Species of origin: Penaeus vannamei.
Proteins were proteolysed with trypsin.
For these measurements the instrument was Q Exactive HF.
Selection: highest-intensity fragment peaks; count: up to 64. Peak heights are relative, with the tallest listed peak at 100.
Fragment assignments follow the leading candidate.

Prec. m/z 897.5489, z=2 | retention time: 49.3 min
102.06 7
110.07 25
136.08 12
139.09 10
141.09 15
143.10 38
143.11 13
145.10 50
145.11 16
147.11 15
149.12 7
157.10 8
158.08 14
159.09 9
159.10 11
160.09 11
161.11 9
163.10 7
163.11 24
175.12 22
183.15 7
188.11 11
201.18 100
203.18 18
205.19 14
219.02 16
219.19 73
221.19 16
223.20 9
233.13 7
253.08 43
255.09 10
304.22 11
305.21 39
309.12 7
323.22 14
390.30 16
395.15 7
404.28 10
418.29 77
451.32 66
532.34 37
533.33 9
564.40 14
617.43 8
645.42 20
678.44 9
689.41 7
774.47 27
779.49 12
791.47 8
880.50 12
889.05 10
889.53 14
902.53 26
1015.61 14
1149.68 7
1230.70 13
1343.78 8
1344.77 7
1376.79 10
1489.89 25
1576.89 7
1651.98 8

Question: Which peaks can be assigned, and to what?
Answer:
451.32,y1
564.40,y2
678.44,y3
779.49,y4
1149.68,y7
1376.79,y9
418.29,b1
532.34,b2
645.42,b3
774.47,b4
902.53,b5
1015.61,b6
1230.70,b8
1343.78,b9
390.30,a1
617.43,a3
889.05,precursor-NH3++
102.06,E immonium

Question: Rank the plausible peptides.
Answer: [iTRAQ8plex]-LNLEQLTNLK[iTRAQ8plex] - 99%

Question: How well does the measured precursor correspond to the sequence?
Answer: Error -2.2 ppm vs. calculated m/z 897.5509.

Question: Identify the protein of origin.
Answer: Prefoldin subunit (C7M84_005433, A0A423THR5), residues 17 to 26 (other genes whose proteins hold it: 1).

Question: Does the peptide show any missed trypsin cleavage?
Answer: No missed cleavages.